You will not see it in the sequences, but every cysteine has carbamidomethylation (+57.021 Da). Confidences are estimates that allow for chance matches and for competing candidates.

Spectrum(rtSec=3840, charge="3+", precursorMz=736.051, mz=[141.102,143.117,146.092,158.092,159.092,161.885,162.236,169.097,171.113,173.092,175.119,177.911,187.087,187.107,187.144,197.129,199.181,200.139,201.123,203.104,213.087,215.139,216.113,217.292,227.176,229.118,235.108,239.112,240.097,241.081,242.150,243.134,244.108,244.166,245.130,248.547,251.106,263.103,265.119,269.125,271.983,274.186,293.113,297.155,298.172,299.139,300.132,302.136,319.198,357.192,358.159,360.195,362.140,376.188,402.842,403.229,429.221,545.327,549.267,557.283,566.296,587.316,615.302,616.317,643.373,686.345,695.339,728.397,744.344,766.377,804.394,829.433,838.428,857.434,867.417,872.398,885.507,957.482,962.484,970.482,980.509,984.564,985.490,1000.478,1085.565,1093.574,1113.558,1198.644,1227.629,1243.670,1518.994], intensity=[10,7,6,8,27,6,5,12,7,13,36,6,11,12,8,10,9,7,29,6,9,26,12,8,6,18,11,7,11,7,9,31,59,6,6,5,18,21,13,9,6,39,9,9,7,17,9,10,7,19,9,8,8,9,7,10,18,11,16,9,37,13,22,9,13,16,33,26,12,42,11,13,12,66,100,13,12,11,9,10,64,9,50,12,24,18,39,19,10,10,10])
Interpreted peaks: 175.119 y1 +R, 274.186 y2 +V, 403.229 y3 +E, 566.296 y4 +Y, 695.339 y5 +E, 766.377 y6 +A, 867.417 y7 +T, 980.509 y8 +L, 1093.574 y9 +L, 215.139 b2 +LT, 615.302 b5 +DRE, 728.397 b6 +I, 857.434 b7 +E, 429.221 b7^2+, 985.490 b8 +Q, 1113.558 b9 +Q, 557.283 b9^2+, 158.092 y1-NH3, 549.267 y4-NH3, 962.484 y8-H2O, 197.129 b2-H2O, 187.144 a2, 587.316 a5, 1085.565 a9, 173.092 internal-TA, 199.181 internal-LL-CO, 201.123 internal-EV-CO, 227.176 internal-LL, 229.118 internal-EV, 242.150 internal-QL, 243.134 internal-EI, 265.119 internal-EY-CO, 293.113 internal-EY, 302.136 internal-TAE
Best candidate: LTDREIEQQLLTAEYEVR
P(correct): 99%
Molecular formula: C95H156N26O34
Theoretical neutral mass: 2205.1277 Da
Cleavages seen: 14 of 17
From protein: Mitochondrial-processing peptidase subunit alpha (MMYC01_204737, A0A175W653)
Residues: 171-188
Neutral mass: 2205.131 Da

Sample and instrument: Derived from Madurella mycetomatis. enzyme=trypsin. Instrument: Q Exactive, HCD.